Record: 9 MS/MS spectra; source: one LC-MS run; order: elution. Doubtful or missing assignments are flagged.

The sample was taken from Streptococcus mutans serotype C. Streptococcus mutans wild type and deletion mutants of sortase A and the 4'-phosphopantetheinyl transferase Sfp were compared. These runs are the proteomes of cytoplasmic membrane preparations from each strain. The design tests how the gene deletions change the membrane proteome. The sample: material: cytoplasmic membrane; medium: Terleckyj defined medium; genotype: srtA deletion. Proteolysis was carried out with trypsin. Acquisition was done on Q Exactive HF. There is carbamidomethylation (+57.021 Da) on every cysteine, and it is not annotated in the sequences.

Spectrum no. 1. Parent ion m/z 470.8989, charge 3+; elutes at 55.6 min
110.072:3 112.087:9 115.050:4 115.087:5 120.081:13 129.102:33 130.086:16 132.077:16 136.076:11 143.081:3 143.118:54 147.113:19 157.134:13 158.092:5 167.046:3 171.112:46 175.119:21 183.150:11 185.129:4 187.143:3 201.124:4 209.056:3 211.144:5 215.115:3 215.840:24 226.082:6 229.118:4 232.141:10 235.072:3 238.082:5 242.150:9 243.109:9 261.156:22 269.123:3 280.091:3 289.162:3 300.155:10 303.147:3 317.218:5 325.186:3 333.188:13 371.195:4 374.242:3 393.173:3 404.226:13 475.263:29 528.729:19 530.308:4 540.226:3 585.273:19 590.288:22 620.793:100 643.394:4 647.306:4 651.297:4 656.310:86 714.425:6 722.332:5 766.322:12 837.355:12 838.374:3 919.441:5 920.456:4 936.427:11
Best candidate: VAALDLTDDAATGR and a sodium ion in place of a proton (+21.982 Da), position not fixed by the fragments
Confidence in the match: 0.90
Protein: Chaperonin GroEL (groEL, Q8CWW6); Protein positions: 424-437; Taxon: Streptococcus mutans; Measured neutral mass: 1409.675 Da
Assignments: y1 (175.119); y2 (232.141); y3 (333.188); y4 (404.226); y5 (475.263); y6 (590.288); y9 (919.441); y10^2+ (528.729); y11^2+ (585.273); y12^2+ (620.793); y13^2+ (656.310); b2 (171.112); b3 (242.150); b9 (936.427); y1-NH3 (158.092); y2-NH3 (215.115); y13-H2O^2+ (647.306); a2 (143.118); int AA-CO (115.087); int AA (143.081); int AL-CO (157.134); int AL (185.129); int AALD(+21.98) (393.173); imm R-NH3 (112.087)

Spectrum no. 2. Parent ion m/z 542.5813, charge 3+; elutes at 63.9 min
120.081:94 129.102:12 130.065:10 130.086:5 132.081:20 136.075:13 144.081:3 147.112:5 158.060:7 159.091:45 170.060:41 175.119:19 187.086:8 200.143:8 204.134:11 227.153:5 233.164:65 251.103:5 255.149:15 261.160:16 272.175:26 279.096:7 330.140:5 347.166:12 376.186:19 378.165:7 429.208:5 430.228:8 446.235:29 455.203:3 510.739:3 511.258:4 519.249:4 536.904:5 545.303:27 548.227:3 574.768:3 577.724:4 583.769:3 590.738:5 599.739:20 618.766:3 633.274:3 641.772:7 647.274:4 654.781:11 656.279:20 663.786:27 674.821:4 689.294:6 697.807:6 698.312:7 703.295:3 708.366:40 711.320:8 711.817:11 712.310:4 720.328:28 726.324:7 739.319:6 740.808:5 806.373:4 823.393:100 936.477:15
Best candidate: WICEQAGVTLPEGK with a calcium ion in place of two protons (+37.947 Da); the site is not settled
Confidence in the match: 0.40
Measured neutral mass: 1624.722 Da
Assignments: y1 (147.112); y2 (204.134); y10^2+ (519.249); y11^2+ (583.769); y12^2+ (663.786); y13^2+ (720.328); y1-H2O (129.102); y1-NH3 (130.086); y10-NH3^2+ (510.739); y11-H2O^2+ (574.768); y12-H2O^2+ (654.781); y13-H2O^2+ (711.320); y13-NH3^2+ (711.817); a2 (272.175); parent-NH3^3+ (536.904); imm W (159.091)

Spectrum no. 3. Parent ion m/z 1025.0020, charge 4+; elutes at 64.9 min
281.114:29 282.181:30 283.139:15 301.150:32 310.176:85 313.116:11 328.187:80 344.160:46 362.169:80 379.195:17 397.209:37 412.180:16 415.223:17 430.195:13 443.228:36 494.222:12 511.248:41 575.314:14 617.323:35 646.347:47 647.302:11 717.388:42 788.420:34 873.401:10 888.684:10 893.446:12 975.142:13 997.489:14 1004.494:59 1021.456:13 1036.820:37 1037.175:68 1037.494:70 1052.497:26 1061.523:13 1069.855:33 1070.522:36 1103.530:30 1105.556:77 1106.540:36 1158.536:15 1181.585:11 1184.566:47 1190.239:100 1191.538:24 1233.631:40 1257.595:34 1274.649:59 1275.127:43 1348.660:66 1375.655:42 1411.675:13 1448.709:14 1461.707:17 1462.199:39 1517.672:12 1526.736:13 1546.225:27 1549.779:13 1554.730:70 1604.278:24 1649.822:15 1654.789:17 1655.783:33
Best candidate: EVVSNPYTVGETASNGEKLQN(+0.98)QTTTVDKTSEAAANNISK
Confidence in the match: 0.60
Other candidates: EVVSNPYTVGETASNGEKLQNQ(+0.98)TTTVDKTSEAAANNISK (0.20); EVVSNPYTVGETASN(+0.98)GEKLQNQTTTVDKTSEAAANNISK (0.10)
Protein: Glucosyltransferase-I (gtfB, P08987); Protein positions: 97-135; Taxon: Streptococcus mutans; Measured neutral mass: 4095.979 Da
Assignments (first sequence): y5 (575.314); y6 (646.347); y7 (717.388); y8 (788.420); y10 (1004.494); y11 (1105.556); y12 (1233.631); y12^2+ (617.323); y13 (1348.660); y16 (1649.822); y19^2+ (997.489); y20^2+ (1061.523); y26^2+ (1375.655); y28^2+ (1461.707); y30^2+ (1554.730); y30^3+ (1036.820); y31^2+ (1604.278); y31^3+ (1069.855); y32^2+ (1654.789); y32^3+ (1103.530); y34^3+ (1190.239); b3 (328.187); b4 (415.223); b20^2+ (1052.497); b24^2+ (1275.127); y30-NH3^2+ (1546.225); b3-H2O (310.176); b4-H2O (397.209); b5-H2O (511.248); b8-NH3 (873.401); b11-NH3 (1158.536); int VSN-H2O (283.139); int VSN (301.150); int PYT-H2O (344.160); int PYT (362.169); int PYTVGE (647.302); y28^2+ M+1 (1462.199)

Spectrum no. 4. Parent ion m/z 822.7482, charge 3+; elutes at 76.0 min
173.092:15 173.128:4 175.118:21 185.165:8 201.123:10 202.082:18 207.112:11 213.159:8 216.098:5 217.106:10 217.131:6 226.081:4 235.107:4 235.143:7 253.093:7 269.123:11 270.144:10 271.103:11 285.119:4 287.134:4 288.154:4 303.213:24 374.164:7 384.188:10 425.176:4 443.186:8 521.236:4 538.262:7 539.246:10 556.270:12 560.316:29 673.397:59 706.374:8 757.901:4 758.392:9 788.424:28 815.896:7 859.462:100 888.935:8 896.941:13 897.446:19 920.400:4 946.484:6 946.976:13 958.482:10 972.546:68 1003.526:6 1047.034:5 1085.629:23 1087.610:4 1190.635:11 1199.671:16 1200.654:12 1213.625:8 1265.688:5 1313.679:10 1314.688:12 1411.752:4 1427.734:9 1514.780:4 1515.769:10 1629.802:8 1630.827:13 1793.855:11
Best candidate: ATNSSLVYDSNN(+0.98)NLIADLGAEKR
Confidence in the match: 0.40
Other candidates: ATNSSLVYDSNNN(+0.98)LIADLGAEKR (0.35); ATNSSLVYDSN(+0.98)NNLIADLGAEKR (0.05); ATNSSLVYDSNNNLIADLGAEKR via the M+1 peak (0.05)
Protein: Penicillin-binding protein PBP1A (pbp1a, A0AAX1K0V0); Protein positions: 79-101; Taxon: Streptococcus mutans; Measured neutral mass: 2465.223 Da
Assignments (first sequence): y1 (175.118); y2 (303.213); y5 (560.316); y6 (673.397); y7 (788.424); y8 (859.462); y9 (972.546); y10 (1085.629); y11 (1199.671); y12 (1314.688); y14 (1515.769); y14^2+ (758.392); y15^2+ (815.896); y16 (1793.855); y16^2+ (897.446); y17^2+ (946.976); y18^2+ (1003.526); y19^2+ (1047.034); b2 (173.092); b3 (287.134); b4 (374.164); y16-NH3^2+ (888.935); b3-H2O (269.123); b5-H2O (443.186); b6-H2O (556.270); int SL-CO (173.128); int LV-CO (185.165); int SL (201.123); int NS (202.082); int LV (213.159); int TN (216.098); int SSL-H2O (270.144); int SSL (288.154)

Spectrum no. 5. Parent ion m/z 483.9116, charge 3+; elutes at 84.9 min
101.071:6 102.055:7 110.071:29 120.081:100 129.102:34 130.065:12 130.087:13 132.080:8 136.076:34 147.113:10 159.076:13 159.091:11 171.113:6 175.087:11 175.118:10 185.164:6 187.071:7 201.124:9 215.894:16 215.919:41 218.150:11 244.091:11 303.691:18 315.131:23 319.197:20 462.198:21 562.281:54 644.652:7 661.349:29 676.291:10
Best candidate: N(+0.98)AQFVDLVNETAK
Confidence in the match: 0.95
Chemical formula: C63H100N16O23; Protein: Elongation factor Ts (tsf, Q8DS12); Protein positions: 86-98; Taxon: Streptococcus mutans; Measured neutral mass: 1448.713 Da
Assignments: y1 (147.113); y2 (218.150); y3 (319.197); y5 (562.281); y6 (661.349); b2 (187.071); b3 (315.131); b4 (462.198); b6 (676.291); y1-H2O (129.102); y1-NH3 (130.087); y2-NH3 (201.124); a2 (159.076); int NE (244.091); imm Q (101.071); imm E (102.055); imm F (120.081)

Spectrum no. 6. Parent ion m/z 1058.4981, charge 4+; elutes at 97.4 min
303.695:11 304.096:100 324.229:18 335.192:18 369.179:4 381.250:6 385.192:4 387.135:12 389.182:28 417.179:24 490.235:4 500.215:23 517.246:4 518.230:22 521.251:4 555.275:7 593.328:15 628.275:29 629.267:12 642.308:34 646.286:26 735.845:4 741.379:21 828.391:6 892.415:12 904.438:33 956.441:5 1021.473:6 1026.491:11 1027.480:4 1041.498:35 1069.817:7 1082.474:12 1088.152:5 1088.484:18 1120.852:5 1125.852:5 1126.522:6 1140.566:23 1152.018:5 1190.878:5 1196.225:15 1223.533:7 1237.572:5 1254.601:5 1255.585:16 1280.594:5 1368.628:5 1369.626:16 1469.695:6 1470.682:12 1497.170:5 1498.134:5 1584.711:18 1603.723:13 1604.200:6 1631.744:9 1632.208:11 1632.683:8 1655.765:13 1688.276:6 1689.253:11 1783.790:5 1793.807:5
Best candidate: DMGLTQPILGPDGFNDEKYVEGAGAANTN(+0.98)NVHYVSGYSTK
Confidence in the match: 0.55
Other candidates: DMGLTQPILGPDGFNDEKYVEGAGAANTNN(+0.98)VHYVSGYSTK (0.30); DMGLTQPILGPDGFNDEKYVEGAGAAN(+0.98)TNNVHYVSGYSTK (0.10)
Protein: ABC transporter substrate-binding protein (IGS65_000420, A0AAX1K2I9); Protein positions: 254-293; Taxon: Streptococcus mutans; Measured neutral mass: 4229.963 Da
Assignments (first sequence): y3 (335.192); y5 (555.275); y6 (642.308); y7 (741.379); y8 (904.438); y9 (1041.498); y9^2+ (521.251); y10 (1140.566); y11 (1254.601); y12 (1369.626); y13 (1470.682); y13^2+ (735.845); y14 (1584.711); y15 (1655.765); y15^2+ (828.391); y17^2+ (892.415); y19^2+ (956.441); y22^2+ (1152.018); y24^2+ (1280.594); y28^2+ (1497.170); y31^2+ (1631.744); y31^3+ (1088.152); y32^2+ (1688.276); y32^3+ (1125.852); b3 (304.096); b4 (417.179); b5 (518.230); b6 (646.286); y11-NH3 (1237.572); b5-H2O (500.215); b6-H2O (628.275); b6-NH3 (629.267); a4 (389.182); a5 (490.235); int PIL (324.229); int PILG (381.250); int PILGPD (593.328); y31^3+ M+1 (1088.484)

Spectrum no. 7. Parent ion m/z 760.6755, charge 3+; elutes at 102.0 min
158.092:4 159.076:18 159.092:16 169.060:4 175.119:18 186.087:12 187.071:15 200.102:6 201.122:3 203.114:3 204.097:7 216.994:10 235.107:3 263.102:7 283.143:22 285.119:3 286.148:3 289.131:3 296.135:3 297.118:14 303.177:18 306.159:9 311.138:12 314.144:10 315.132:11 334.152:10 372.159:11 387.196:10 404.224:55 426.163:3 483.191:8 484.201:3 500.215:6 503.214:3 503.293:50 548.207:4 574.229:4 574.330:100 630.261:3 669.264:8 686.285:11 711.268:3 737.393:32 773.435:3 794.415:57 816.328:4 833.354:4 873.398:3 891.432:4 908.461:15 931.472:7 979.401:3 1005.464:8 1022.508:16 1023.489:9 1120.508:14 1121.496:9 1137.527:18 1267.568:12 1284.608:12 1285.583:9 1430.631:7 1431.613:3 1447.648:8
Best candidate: NAQGQ(+0.98)WFYFDNNGYAVTGAR
Confidence in the match: 0.85
Other candidates: NAQ(+0.98)GQWFYFDNNGYAVTGAR (0.10)
Chemical formula: C103H138N28O32; Protein: Glucosyltransferase-I (gtfB, P08987); Taxon: Streptococcus mutans; Measured neutral mass: 2279.005 Da
Assignments (first sequence): y1 (175.119); y3 (303.177); y4 (404.224); y5 (503.293); y6 (574.330); y7 (737.393); y8 (794.415); y9 (908.461); y10 (1022.508); y11 (1137.527); y12 (1284.608); y13 (1447.648); b2 (186.087); b3 (314.144); b5 (500.215); b6 (686.285); b7 (833.354); y4-NH3 (387.196); y9-NH3 (891.432); y10-NH3 (1005.464); y11-NH3 (1120.508); y12-NH3 (1267.568); y13-NH3 (1430.631); b2-NH3 (169.060); b3-H2O (296.135); b3-NH3 (297.118); b6-NH3 (669.264); b7-NH3 (816.328); b8-NH3 (979.401); a2 (158.092); a3 (286.148); int TG (159.076); int GQ(+0.98) (187.071); int AQ (200.102); int VT (201.122); int YA (235.107); int FD (263.102); int FY-CO (283.143); int WF-CO (306.159); int FY (311.138); int QGQ(+0.98) (315.132); int WF (334.152); int YFD (426.163); imm W (159.092)

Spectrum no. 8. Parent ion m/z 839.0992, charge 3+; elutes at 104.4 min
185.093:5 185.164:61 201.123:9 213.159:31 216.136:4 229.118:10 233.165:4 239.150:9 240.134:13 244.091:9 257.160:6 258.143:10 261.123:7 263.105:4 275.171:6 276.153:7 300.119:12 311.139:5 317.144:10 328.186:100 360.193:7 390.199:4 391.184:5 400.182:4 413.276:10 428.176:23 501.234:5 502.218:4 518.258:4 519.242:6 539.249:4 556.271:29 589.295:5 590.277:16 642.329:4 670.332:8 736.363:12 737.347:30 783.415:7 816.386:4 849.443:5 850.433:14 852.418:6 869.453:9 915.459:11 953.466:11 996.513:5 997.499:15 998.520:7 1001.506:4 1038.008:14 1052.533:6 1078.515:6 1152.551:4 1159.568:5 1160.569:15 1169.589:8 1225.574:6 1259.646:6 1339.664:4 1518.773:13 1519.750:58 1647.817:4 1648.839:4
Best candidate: VIDLPSDQKPYVYFIFAQ(+0.98)DQK
Confidence in the match: 0.80
Other candidates: VIDLPSDQKPYVYFIFAQDQ(+0.98)K (0.10)
Measured neutral mass: 2514.276 Da
Assignments (first sequence): y2 (275.171); y3 (390.199); y4 (519.242); y5 (590.277); y6 (737.347); y7 (850.433); y8 (997.499); y9 (1160.569); y10 (1259.646); y12 (1519.750); y13 (1647.817); y17^2+ (1038.008); b2 (213.159); b3 (328.186); b13 (1518.773); y2-H2O (257.160); y2-NH3 (258.143); y4-H2O (501.234); y4-NH3 (502.218); b14-NH3 (1648.839); a2 (185.164); int PS (185.093); int ID-CO (201.123); int ID (229.118); int DQ (244.091); int PY (261.123); int PSD (300.119); int YF (311.139); int PYV (360.193); int PSDQ (428.176); int PSDQK (556.271)

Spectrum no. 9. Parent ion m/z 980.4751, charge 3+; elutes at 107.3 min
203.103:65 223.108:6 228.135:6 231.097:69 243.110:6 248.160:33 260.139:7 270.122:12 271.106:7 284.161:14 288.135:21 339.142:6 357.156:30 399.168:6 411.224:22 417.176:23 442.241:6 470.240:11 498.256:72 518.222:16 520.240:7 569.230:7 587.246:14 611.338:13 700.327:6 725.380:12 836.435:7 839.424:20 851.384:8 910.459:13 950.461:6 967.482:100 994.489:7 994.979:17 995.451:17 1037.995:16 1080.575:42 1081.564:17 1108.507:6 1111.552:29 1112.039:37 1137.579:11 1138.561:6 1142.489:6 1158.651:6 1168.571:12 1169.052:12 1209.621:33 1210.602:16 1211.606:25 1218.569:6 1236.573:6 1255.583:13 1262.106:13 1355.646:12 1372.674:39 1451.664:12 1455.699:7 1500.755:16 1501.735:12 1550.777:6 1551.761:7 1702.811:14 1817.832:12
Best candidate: TEWTSIFSGLDSDKYQ(+0.98)IGANNISYTK
Confidence in the match: 0.98
Chemical formula: C131H195N31O46; Measured neutral mass: 2938.403 Da
Assignments: y2 (248.160); y3 (411.224); y4 (498.256); y5 (611.338); y6 (725.380); y7 (839.424); y8 (910.459); y9 (967.482); y10 (1080.575); y11 (1209.621); y12 (1372.674); y13 (1500.755); y15 (1702.811); y16 (1817.832); y18^2+ (994.489); y19^2+ (1037.995); y22^2+ (1211.606); y23^2+ (1262.106); b2 (231.097); b3 (417.176); b4 (518.222); y9-NH3 (950.461); y12-NH3 (1355.646); b3-H2O (399.168); b5-H2O (587.246); b6-H2O (700.327); a2 (203.103); int NI (228.135); int GAN (243.110); int WT-CO (260.139); int WT-H2O (270.122); int WT (288.135)